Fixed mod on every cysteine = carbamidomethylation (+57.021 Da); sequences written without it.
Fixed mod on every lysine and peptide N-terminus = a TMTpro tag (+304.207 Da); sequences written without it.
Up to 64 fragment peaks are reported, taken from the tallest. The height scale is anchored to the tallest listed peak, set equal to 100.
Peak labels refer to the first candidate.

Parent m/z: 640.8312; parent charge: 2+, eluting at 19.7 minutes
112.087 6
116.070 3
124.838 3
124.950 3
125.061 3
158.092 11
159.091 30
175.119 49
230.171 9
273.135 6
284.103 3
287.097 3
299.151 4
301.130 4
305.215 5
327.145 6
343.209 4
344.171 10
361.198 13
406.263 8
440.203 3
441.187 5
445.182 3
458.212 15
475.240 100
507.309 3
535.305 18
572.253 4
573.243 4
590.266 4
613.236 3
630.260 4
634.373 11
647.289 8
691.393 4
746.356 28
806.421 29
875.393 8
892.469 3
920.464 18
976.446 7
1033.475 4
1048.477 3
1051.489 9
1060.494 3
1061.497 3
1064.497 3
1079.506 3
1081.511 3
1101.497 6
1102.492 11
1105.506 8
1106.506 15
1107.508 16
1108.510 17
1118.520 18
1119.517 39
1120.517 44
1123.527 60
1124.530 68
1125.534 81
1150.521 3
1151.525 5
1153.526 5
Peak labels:
m/z 175.119: y1 +R
m/z 361.198: y2 +W
m/z 475.240: y3 +N
m/z 590.266: y4 +D
m/z 647.289: y5 +G
m/z 746.356: y6 +V
m/z 875.393: y7 +E
m/z 406.263: b1 +T
m/z 535.305: b2 +E
m/z 634.373: b3 +V
m/z 691.393: b4 +G
m/z 806.421: b5 +D
m/z 920.464: b6 +N
m/z 158.092: y1-NH3
m/z 344.171: y2-NH3
m/z 458.212: y3-NH3
m/z 572.253: y4-H2O
m/z 573.243: y4-NH3
m/z 630.260: y5-NH3
m/z 507.309: a2
m/z 892.469: a6
m/z 273.135: NW-CO internal
m/z 287.097: GDN internal
m/z 301.130: NW internal
m/z 112.087: imm. R-NH3
m/z 159.091: imm. W
m/z 305.215: cleaved tag
Candidate sequences:
* TEVGDNWR (very strong, 99%)
Elemental formula: C49[13C]7H86N14[15N]2O18
Cleavages seen: 7 of 7
Source protein: Protein Hook homolog 3 (HOOK3, Q86VS8)
Measured neutral mass: 1279.648 Da
Order not fixed by the main ion series: none

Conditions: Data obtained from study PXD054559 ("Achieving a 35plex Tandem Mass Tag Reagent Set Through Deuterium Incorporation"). The sample analysed here came from Homo sapiens. Digestion protease: trypsin. Fragmentation mode: HCD.